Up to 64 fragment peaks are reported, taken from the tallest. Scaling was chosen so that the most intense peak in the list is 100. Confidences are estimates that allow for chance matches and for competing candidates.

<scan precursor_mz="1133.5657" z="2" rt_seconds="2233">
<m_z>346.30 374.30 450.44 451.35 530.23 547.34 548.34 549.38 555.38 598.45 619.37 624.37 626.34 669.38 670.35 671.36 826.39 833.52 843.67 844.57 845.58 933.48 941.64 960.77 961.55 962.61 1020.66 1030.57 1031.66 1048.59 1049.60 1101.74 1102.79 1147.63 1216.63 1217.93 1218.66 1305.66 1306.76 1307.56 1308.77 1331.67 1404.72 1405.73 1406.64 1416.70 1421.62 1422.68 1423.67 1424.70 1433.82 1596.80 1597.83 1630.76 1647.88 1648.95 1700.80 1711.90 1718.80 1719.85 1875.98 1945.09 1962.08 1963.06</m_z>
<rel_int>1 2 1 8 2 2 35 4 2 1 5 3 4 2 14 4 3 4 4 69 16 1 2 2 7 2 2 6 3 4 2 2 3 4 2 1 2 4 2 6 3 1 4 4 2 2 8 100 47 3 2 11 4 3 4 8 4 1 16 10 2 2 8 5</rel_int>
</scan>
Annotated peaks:
451.35 → y1
548.34 → y2
619.37 → y3
844.57 → y6
1305.66 → y10
1433.82 → y11
1596.80 → y12
555.38 → b2
670.35 → b3
833.52 → b4
961.55 → b5
1048.59 → b6
1147.63 → b7
1307.56 → b8
1422.68 → b9
1647.88 → b12
1718.80 → b13
1416.70 → y11-NH3
1030.57 → b6-H2O
1404.72 → b9-H2O
1405.73 → b9-NH3
1630.76 → b12-NH3
1700.80 → b13-H2O
549.38 → y2 isotope
671.36 → b3 isotope
845.58 → y6 isotope
962.61 → b5 isotope
1031.66 → b6-H2O isotope
1049.60 → b6 isotope
1306.76 → y10 isotope
1406.64 → b9-NH3 isotope
1423.67 → b9 isotope
1597.83 → y12 isotope
1719.85 → b13 isotope
Proposed peptide: (+304.21)-SYDYQSVC(+57.02)DPGAAPK(+304.21)
Chance of being right: 99%
Also possible: none
Calculated monoisotopic mass: 2265.1197 Da
Matched intensity: 83%
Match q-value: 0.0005
From protein: Voltage-dependent calcium channel subunit alpha-2/delta-1 (Cacna2d1, P54290)
Observed mass: 2265.117 Da

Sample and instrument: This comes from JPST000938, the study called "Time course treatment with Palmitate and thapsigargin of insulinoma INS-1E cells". The analysed material came from Rattus rattus. Conditions of this sample: material: INS-1E insulinoma cells; strain: INS-1E. Proteolysis was carried out with trypsin. How were the spectra acquired? On LTQ Orbitrap Velos, using CID. Fragment tolerance: 0.5 m/z.